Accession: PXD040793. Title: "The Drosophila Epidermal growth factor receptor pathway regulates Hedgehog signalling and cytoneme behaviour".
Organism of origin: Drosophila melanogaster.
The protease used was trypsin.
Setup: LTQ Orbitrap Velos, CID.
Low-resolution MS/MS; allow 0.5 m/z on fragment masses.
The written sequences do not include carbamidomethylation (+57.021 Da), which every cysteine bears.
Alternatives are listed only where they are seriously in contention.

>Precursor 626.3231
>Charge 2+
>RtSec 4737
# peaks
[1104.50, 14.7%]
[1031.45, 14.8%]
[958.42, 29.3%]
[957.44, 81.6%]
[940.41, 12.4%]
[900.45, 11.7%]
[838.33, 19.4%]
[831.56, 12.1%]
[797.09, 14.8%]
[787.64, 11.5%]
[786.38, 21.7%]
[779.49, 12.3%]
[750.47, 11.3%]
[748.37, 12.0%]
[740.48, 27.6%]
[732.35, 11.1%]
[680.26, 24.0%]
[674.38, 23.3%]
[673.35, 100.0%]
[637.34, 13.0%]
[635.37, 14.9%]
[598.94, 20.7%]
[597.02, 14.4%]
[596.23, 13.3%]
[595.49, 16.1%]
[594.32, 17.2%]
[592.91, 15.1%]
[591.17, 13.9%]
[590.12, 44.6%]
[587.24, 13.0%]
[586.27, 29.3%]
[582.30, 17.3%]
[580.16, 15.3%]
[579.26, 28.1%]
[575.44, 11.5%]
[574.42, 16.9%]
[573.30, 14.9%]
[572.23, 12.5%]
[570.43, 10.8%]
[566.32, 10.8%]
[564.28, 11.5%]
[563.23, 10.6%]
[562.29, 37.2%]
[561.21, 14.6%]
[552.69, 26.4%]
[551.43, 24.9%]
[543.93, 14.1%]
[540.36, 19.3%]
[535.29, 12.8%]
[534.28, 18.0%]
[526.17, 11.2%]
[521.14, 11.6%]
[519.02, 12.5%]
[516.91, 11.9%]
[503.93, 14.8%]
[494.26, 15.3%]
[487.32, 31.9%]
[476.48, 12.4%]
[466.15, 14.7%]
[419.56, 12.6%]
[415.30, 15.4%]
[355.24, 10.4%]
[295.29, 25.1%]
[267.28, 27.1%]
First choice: FFGNLSVDQPK
Posterior probability: 99%
Other possibilities: none in contention
Mods: none
Monoisotopic mass: 1250.6295 Da
Error: +1.7 ppm
Intensity explained: 39%
Backbone bonds with an ion: 7 of 10
Source protein: PTB domain-containing adapter protein ced-6 (ced-6, Q7JUY7)
Position in protein: 93-103
Observed mass: 1250.632 Da
Peak annotations: y4 (487.32); y5 (586.27); y6 (673.35); y7 (786.38); y8 (900.45); y9 (957.44); y10 (1104.50); b4 (466.15); b5 (579.26); y9-NH3 (940.41); b5-H2O (561.21); b5-NH3 (562.29); b7-NH3 (748.37); b5-NH3 isotope (563.23); y5 isotope (587.24); y6 isotope (674.38); y9 isotope (958.42)